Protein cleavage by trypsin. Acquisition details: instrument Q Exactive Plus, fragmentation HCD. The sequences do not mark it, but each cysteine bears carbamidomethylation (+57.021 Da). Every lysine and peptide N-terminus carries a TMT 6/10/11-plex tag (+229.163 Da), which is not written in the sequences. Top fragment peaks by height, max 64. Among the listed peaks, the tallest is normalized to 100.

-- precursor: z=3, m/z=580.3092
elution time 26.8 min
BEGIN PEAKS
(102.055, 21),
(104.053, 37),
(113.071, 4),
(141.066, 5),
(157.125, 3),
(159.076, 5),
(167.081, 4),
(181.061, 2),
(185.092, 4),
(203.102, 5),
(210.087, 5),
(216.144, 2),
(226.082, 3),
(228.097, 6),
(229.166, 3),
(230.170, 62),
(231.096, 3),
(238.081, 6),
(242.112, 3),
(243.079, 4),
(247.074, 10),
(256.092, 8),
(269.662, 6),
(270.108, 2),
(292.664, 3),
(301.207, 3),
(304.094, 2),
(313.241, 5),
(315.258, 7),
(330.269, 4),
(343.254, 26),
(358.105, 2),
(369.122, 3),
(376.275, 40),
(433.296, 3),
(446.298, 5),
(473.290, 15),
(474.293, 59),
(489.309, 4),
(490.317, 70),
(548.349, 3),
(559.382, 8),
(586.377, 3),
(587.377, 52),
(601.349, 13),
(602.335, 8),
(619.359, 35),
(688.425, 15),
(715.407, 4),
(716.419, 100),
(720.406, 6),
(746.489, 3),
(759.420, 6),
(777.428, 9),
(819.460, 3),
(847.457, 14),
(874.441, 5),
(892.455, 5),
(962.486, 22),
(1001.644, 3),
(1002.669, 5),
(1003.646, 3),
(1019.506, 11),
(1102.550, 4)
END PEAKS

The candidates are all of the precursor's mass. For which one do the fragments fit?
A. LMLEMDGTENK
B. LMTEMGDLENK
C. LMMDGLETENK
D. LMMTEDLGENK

A = LMLEMDGTENK. Compare the matched b and y ions: 13 for A, 7 for B, 7 for C and 5 for D.

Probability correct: 0.99
Interpreted peaks: 376.275: y1 | 490.317: y2 | 619.359: y3 | 720.406: y4 | 777.428: y5 | 892.455: y6 | 343.254: b1 | 474.293: b2 | 587.377: b3 | 716.419: b4 | 847.457: b5 | 962.486: b6 | 1019.506: b7 | 473.290: y2-NH3 | 601.349: y3-H2O | 602.335: y3-NH3 | 759.420: y5-H2O | 874.441: y6-H2O | 1102.550: b8-H2O | 315.258: a1 | 446.298: a2 | 559.382: a3 | 688.425: a4 | 819.460: a5 | 141.066: internal-GT-H2O | 159.076: internal-GT | 203.102: internal-TE-CO | 231.096: internal-TE | 247.074: internal-MD | 304.094: internal-MDG | 102.055: E immonium | 104.053: M immonium | 230.170: tag ion